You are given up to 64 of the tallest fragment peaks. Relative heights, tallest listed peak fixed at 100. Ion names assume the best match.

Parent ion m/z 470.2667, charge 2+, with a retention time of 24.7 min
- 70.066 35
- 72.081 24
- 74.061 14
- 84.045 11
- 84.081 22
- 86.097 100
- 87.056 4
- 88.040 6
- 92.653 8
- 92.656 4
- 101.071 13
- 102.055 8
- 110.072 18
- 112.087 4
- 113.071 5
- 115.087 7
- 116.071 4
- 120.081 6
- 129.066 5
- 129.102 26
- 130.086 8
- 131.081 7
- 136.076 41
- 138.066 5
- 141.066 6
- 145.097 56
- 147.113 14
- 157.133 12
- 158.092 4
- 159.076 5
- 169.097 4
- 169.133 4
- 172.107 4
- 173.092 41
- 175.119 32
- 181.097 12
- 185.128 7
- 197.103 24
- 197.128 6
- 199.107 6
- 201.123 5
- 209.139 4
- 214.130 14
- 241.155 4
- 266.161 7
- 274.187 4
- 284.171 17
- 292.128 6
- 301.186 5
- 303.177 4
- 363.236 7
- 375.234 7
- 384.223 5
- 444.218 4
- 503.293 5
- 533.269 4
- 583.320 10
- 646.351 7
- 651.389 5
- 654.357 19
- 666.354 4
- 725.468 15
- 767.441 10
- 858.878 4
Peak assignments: 74.061: a1, 84.081: K-NH3 immonium, 86.097: L/I immonium, 88.040: D immonium, 110.072: H immonium, 129.102: y1-H2O, 130.086: y1-NH3, 145.097: a2, 147.113: y1, 173.092: b2, 266.161: y2-H2O, 284.171: y2, 384.223: y7++, 583.320: y5, 654.357: y6, 767.441: y7
Match: TALADAIHK
How sure: confident
Also possible: none close
Molecular formula: C41H70N12O13
Theoretical neutral mass: 938.5185 Da
Mass error: +0.3 ppm
Matched intensity: 47%
Cleavages seen: 5 of 8
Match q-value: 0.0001
Source protein: Epithelial cell adhesion molecule (EPCAM, A0A671V6T6)
Taxon: Sparus aurata
Residues the ladder does not order: T1-A2, D5-I7

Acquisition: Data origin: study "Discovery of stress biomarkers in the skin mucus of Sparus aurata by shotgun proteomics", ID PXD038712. In terms of species, the sample is from Sparus aurata. Sample conditions: material: skin mucus; treatment: hypoxia. Cleavage enzyme: trypsin. Tandem mass spectra were obtained on Q Exactive.